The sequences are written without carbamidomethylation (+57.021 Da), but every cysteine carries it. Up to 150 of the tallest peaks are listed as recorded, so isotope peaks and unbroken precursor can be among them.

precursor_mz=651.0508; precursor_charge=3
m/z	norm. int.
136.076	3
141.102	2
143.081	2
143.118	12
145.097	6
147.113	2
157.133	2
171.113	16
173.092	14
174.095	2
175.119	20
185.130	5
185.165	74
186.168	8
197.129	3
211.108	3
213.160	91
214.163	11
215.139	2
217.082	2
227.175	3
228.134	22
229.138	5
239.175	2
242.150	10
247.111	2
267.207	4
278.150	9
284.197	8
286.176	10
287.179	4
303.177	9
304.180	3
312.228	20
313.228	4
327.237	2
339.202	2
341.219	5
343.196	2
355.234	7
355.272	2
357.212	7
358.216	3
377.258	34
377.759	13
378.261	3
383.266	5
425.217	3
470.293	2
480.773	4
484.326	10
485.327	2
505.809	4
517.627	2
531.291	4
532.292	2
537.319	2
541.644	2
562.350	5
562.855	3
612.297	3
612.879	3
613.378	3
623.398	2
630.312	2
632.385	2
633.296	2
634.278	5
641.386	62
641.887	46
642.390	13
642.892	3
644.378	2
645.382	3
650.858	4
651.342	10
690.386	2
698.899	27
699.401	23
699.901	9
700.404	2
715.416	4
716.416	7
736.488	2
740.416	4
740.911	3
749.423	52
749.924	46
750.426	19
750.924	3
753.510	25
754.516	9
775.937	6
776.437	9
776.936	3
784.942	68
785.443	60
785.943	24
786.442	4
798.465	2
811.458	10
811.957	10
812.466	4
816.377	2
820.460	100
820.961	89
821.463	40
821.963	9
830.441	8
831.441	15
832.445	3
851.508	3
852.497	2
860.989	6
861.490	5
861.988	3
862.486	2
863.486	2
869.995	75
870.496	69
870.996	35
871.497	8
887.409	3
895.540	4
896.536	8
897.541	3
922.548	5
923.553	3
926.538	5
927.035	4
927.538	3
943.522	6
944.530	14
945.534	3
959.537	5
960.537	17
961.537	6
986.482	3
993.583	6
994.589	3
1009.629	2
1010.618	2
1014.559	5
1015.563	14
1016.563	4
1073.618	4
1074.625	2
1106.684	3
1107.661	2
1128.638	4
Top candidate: VLVAATDGTLAADIRPLVR - 99%
Modifications: none; Molecular formula: C86H151N25O26; Calculated mass: 1950.1262 Da; Precursor error: +2.2 ppm; Bonds covered: 14 of 18; Organism: Photorhabdus laumondii; Observed mass: 1950.131 Da; Order not fixed by the main ion series: A12-D13, I14-R15, P16-V18
What each peak is:
mz,ion
143.081,AA internal
143.118,VA-CO internal
145.097,AT-CO internal
157.133,LA-CO internal
171.113,VA internal
173.092,AT internal
174.095,AT internal isotope
175.119,y1+
185.130,LA internal
185.165,a2+
186.168,a2+ isotope
197.129,TL-H2O internal
213.160,b2+
214.163,b2+ isotope
215.139,TL internal
217.082,TD internal
242.150,VAA internal
284.197,LVA internal
286.176,TLA internal
287.179,TLA internal isotope
312.228,b3+
313.228,b3+ isotope
343.196,VAAT internal
355.234,LVAA internal
355.272,a4+
357.212,TLAA internal
358.216,TLAA internal isotope
377.258,y6++
377.759,y6++ isotope
378.261,y6++ 2nd isotope
383.266,b4+
470.293,y8++
484.326,y4+
485.327,y4+ isotope
505.809,y9++
562.350,y10++
562.855,y10++ isotope
612.879,y11++
613.378,y11++ isotope
623.398,y5-NH3+
632.385,y12-H2O++
641.386,y12++
641.887,y12++ isotope
642.390,y12++ 2nd isotope
642.892,y12++ 3rd isotope
690.386,y13-NH3++
698.899,y13++
699.401,y13++ isotope
699.901,y13++ 2nd isotope
700.404,y13++ 3rd isotope
736.488,y6-NH3+
740.416,y14-H2O++
740.911,y14-H2O++ isotope
749.423,y14++
749.924,y14++ isotope
750.426,y14++ 2nd isotope
750.924,y14++ 3rd isotope
753.510,y6+
754.516,y6+ isotope
775.937,y15-H2O++
776.437,y15-H2O++ isotope
776.936,y15-H2O++ 2nd isotope
784.942,y15++
785.443,y15++ isotope
785.943,y15++ 2nd isotope
786.442,y15++ 3rd isotope
811.458,y16-H2O++
811.957,y16-H2O++ isotope
812.466,y16-H2O++ 2nd isotope
820.460,y16++
820.961,y16++ isotope
821.463,y16++ 2nd isotope
821.963,y16++ 3rd isotope
851.508,y7-NH3+
852.497,y7-NH3+ isotope
860.989,y17-H2O++
861.490,y17-H2O++ isotope
861.988,y17-H2O++ 2nd isotope
862.486,y17-H2O++ 3rd isotope
869.995,y17++
870.496,y17++ isotope
870.996,y17++ 2nd isotope
871.497,y17++ 3rd isotope
922.548,y8-NH3+
923.553,y8-NH3+ isotope
926.538,y18++
927.035,y18++ isotope
927.538,y18++ 2nd isotope
993.583,y9-NH3+
994.589,y9-NH3+ isotope
1010.618,y9+

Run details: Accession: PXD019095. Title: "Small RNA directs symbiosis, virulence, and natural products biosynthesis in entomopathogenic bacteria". Species sampled: Photorhabdus laumondii. The proteins were cleaved with trypsin. MS instrument: Q Exactive.